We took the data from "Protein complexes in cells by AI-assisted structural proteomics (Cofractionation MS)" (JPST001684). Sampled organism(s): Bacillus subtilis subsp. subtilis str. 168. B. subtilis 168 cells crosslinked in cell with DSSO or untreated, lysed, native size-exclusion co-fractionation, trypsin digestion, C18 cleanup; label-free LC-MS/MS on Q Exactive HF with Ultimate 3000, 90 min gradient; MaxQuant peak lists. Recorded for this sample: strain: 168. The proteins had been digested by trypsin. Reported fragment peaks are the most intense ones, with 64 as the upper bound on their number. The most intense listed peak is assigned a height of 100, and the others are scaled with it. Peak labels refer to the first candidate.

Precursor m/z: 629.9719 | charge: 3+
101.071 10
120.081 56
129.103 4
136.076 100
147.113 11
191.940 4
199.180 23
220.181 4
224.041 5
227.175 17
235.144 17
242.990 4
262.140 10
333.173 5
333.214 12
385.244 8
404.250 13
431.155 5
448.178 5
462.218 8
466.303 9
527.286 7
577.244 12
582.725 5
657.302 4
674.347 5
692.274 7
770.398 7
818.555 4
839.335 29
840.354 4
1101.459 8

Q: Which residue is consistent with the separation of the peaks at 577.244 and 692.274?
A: The observed gap, 115.030, agrees with the residue mass of aspartate (D), 115.027.

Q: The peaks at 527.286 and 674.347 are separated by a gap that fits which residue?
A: It works out to 147.061, which fits phenylalanine (F) (residue mass 147.068).

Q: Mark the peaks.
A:
147.113 → y1
262.140 → y2
333.173 → y3
462.218 → y4
577.244 → y5
692.274 → y6
839.335 → y7
1101.459 → y9
227.175 → b2
527.286 → b5
674.347 → b6
129.103 → y1-18
770.398 → b7-17
199.180 → a2
448.178 → int(GNEF)
120.081 → Imm-F
136.076 → Imm-Y

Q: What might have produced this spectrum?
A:
* IIGNEFIYVFDDEADK - 99%

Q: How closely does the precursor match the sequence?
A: 0.0 ppm, based on a calculated m/z of 629.9719.

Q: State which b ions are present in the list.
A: b2, b5 and b6.